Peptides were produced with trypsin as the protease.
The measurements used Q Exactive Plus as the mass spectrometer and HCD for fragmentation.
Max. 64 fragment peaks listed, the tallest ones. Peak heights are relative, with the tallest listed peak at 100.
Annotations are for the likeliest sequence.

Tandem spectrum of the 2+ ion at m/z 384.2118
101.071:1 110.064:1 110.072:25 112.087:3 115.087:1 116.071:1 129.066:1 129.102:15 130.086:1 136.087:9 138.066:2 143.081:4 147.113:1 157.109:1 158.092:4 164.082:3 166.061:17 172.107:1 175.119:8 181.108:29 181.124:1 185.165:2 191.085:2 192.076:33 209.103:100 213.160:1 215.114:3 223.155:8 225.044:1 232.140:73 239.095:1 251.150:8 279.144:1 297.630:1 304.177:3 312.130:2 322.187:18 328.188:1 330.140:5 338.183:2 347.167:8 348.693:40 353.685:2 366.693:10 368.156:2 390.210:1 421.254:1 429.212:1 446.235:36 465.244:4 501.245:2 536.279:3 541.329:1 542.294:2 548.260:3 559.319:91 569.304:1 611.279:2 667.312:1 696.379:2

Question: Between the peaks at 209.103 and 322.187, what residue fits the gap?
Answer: The gap comes to 113.084. The residue that fits is leucine or isoleucine (L/I), residue mass 113.084.

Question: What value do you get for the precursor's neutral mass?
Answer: The value is 766.409 Da, the product of (m/z − 1.00728) and 2.

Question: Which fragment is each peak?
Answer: y1 +R (175.119) | y2 +G (232.140) | y3 +D (347.167) | y4 +V (446.235) | y5 +L (559.319) | y6 +H (696.379) | y6 2+ (348.693) | b2 +AH (209.103) | b3 +L (322.187) | b4 +V (421.254) | b5 +D (536.279) | y1-H2O (157.109) | y1-NH3 (158.092) | y2-NH3 (215.114) | y3-NH3 (330.140) | y4-NH3 (429.212) | y5-NH3 (542.294) | b3-H2O (304.177) | a2 (181.108) | internal LV-CO (185.165) | internal LV (213.160) | internal HL-CO (223.155) | internal HL (251.150) | internal LVD (328.188) | internal HLVD (465.244) | Imm-H (110.072) | Imm-R-NH3 (112.087)

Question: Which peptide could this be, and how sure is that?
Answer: AHLVDGR - 99%